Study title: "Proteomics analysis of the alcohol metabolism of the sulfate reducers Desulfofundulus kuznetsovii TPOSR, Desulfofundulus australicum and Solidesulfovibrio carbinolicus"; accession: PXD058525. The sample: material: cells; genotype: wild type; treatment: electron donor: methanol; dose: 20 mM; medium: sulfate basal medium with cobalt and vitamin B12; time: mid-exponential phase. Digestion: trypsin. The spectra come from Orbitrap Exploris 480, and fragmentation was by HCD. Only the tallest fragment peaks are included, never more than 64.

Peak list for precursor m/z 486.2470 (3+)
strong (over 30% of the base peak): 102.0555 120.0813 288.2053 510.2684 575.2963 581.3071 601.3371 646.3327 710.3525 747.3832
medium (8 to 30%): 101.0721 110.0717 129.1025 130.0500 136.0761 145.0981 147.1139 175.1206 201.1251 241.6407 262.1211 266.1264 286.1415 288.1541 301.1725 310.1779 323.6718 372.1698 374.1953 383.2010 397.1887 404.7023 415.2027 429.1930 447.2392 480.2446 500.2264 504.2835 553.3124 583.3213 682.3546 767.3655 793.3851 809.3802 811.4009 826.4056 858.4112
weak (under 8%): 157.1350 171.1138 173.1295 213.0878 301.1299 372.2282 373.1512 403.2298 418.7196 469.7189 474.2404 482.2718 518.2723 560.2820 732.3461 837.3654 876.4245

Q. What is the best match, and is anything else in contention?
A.
1. [-17.0265]-QRELAETAGAHYK, probability 0.99

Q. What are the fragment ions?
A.
101.0721,imm Q
102.0555,imm E
110.0717,imm H
129.1025,y1-H2O
136.0761,imm Y
147.1139,y1
266.1264,int GAH
288.1541,y5^2
301.1299,int HY
310.1779,y2
323.6718,y6^2
372.1698,int AHY
374.1953,y7^2
397.1887,b3
429.1930,int GAHY
447.2392,y3
474.2404,y9^2
480.2446,precursor-H2O^3
482.2718,a4
510.2684,b4
518.2723,y4
553.3124,a5
575.2963,y5
581.3071,b5
646.3327,y6
682.3546,a6
710.3525,b6
747.3832,y7
793.3851,b7-H2O
811.4009,b7
858.4112,y8-H2O
876.4245,y8

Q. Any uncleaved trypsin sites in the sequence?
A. 1 left uncut: after R2.

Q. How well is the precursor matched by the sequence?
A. m/z (calc) = 486.2442; error = +5.8 ppm.

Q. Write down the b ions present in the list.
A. b3, b4, b5, b6 and b7.

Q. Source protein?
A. Protein translocase subunit SecA (secA, A0A4P6HRF0, Solidesulfovibrio carbinolicus), residues 692 to 704.